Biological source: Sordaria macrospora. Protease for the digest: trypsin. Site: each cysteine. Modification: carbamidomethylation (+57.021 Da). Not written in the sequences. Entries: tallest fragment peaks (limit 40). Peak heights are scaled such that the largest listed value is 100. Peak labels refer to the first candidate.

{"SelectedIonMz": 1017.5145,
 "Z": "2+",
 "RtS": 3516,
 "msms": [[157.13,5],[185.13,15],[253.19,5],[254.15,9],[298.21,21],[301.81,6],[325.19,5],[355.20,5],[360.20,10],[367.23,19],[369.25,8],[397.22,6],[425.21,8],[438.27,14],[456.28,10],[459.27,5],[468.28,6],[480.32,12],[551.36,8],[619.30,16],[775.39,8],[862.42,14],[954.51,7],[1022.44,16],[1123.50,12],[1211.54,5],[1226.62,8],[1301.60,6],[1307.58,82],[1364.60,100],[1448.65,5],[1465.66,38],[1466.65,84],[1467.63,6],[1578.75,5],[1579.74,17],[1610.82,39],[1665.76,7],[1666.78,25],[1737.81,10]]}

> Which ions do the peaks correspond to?
- 360.20: y3 +NAR
- 459.27: y4 +V
- 619.30: y5 +C
- 775.39: y7 +GV
- 862.42: y8 +S
- 1022.44: y9 +C
- 1123.50: y10 +T
- 1307.58: y12 +PS
- 1364.60: y13 +G
- 1465.66: y14 +T
- 1578.75: y15 +L
- 1665.76: y16 +S
- 185.13: b2 +AL
- 298.21: b3 +L
- 369.25: b4 +A
- 456.28: b5 +S
- 438.27: b5-H2O
- 551.36: b6-H2O
- 157.13: a2

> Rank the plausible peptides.
ALLASLTGPSTCSGVCVNAR
Est. probability: 99%
Not ruled out: none in contention
Further peaks fit a co-eluting peptide: SLSHPSSLGSQPTFSSLFR (2+, m/z 1018.01): b4 425.21, y8 954.51, y11 1226.62, y15 1610.82